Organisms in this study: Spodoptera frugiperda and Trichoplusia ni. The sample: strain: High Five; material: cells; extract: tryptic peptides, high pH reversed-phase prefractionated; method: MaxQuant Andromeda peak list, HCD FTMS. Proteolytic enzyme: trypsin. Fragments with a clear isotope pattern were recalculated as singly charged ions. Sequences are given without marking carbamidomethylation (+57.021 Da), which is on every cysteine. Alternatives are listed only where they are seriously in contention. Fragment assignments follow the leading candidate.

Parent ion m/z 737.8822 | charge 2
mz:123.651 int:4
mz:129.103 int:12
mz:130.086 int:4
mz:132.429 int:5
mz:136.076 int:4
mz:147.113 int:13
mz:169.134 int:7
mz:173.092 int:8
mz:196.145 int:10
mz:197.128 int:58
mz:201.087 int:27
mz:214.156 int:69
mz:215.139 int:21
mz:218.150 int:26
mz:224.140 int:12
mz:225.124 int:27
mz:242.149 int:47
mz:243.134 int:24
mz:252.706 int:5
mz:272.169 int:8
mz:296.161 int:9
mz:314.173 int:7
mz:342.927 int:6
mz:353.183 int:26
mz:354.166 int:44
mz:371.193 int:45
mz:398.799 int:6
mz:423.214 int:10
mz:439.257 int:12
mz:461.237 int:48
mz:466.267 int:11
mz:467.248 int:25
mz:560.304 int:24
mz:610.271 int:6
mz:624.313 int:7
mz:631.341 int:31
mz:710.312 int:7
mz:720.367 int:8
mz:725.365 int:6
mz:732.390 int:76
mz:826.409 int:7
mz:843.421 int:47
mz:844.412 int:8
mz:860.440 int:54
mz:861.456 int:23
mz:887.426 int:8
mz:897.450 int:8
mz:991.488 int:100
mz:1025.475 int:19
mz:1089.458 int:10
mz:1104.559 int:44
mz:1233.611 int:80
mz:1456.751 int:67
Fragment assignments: 147.113 (y1), 218.150 (y2), 461.237 (y4), 560.304 (y5), 631.341 (y6), 732.390 (y7), 860.440 (y8), 991.488 (y9), 1104.559 (y10), 1233.611 (y11), 242.149 (b2), 371.193 (b3), 129.103 (y1-H2O), 130.086 (y1-NH3), 843.421 (y8-NH3), 224.140 (b2-H2O), 225.124 (b2-NH3), 353.183 (b3-H2O), 354.166 (b3-NH3), 466.267 (b4-H2O), 467.248 (b4-NH3), 725.365 (b6-H2O), 826.409 (b7-H2O), 897.450 (b8-H2O), 214.156 (a2), 173.092 (internal TA), 201.087 (internal EA), 215.139 (internal LE-CO), 243.134 (internal LE)
Candidate: QLELMQTAVNEAK
Estimated confidence: 99%
Bonds covered: 10 of 12; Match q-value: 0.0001; Precursor neutral mass: 1473.750 Da; Residues whose order the peaks leave open: Q1-L2, N10-E11